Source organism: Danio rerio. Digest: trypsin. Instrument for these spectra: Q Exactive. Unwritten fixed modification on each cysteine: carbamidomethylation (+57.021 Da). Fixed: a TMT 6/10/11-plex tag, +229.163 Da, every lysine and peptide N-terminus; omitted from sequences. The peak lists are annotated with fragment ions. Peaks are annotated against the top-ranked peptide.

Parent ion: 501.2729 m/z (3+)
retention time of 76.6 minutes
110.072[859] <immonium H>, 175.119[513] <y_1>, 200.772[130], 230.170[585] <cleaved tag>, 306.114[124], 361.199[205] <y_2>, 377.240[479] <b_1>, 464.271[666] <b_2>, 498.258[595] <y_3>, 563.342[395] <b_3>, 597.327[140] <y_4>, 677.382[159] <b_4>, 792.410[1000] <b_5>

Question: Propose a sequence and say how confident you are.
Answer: {"FSVNDLVHWR": "secure"}

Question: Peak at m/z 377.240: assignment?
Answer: Ion b_1 is the peak at m/z 377.240: the first residue (F), charge 1+.